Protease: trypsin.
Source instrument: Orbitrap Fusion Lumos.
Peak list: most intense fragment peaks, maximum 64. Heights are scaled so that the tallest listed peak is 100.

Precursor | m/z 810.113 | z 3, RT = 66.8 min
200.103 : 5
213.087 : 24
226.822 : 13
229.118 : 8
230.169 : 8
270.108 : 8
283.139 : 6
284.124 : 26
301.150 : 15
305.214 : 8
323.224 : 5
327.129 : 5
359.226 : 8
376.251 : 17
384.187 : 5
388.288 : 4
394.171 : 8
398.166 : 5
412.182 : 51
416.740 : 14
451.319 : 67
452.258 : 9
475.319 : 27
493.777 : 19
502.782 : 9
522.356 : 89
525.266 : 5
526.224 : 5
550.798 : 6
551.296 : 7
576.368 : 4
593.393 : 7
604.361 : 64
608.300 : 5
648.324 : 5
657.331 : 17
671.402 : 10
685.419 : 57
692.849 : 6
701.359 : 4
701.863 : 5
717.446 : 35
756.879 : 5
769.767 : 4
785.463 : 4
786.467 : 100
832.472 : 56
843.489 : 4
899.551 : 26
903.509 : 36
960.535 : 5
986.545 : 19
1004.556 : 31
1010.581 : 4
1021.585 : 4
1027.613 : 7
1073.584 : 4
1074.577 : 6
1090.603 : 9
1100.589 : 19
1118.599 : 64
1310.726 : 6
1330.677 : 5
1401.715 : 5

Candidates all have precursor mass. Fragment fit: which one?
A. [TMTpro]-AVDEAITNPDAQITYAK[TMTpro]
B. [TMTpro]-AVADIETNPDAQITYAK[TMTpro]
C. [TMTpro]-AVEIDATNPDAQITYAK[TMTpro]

Candidate C, [TMTpro]-AVEIDATNPDAQITYAK[TMTpro]. Matched b and y ions by option: 14 for A, 14 for B and 17 for C.

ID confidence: secure, 99%
Assigned peaks: 200.10 int AQ; 213.09 int PD; 229.12 int VE; 284.12 int PDA; 305.21 intact tag; 327.13 int NPD; 376.25 b1; 384.19 int ATNP; 398.17 int NPDA; 412.18 int PDAQ; 451.32 y1; 475.32 b2; 522.36 y2; 525.27 int PDAQI; 576.37 a3; 604.36 b3; 685.42 y3; 717.45 b4; 786.47 y4; 832.47 b5; 899.55 y5; 903.51 b6; 986.55 b7-H2O; 1004.56 b7; 1010.58 y6-NH3; 1027.61 y6; 1090.60 a8; 1100.59 b8-H2O; 1118.60 b8; 1310.73 y9; 1330.68 b10; 1401.72 b11